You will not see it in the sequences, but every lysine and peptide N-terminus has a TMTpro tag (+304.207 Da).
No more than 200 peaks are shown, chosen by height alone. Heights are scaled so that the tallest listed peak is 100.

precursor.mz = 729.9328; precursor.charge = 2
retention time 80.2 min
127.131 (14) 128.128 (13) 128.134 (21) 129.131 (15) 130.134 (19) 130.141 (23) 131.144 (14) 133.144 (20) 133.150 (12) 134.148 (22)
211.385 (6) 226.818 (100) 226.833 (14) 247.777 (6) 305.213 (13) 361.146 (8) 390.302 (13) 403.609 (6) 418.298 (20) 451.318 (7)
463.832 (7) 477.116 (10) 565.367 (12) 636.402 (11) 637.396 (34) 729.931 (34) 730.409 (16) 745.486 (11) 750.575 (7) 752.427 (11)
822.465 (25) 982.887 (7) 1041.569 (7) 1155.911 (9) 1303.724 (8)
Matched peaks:
451.318: y1
637.396: y2
752.427: y3
1041.569: y6
418.298: b1
565.367: b2
636.402: b3
822.465: b5
390.302: a1
729.931: p²⁺
305.213: tag ion
127.131: tag reporter
128.128: tag reporter
128.134: tag reporter
129.131: tag reporter
130.134: tag reporter
130.141: tag reporter
131.144: tag reporter
133.144: tag reporter
133.150: tag reporter
134.148: tag reporter
Candidate peptides:
1) IFAAN[Deamidated]WK: 0.99
Mods: deamidation on N5; Calculated mass: 1457.8528 Da; Matched intensity: 63%; Cleavages seen: 6 of 6; Source protein: Triosephosphate isomerase (tpiA, Q6MP18); Position in protein: 4-10; Organism: Bdellovibrio bacteriovorus; Observed mass: 1457.851 Da; Order not shown by the fragments: none

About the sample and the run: The proteins had been digested by trypsin. The measurements were made on Orbitrap Fusion Lumos.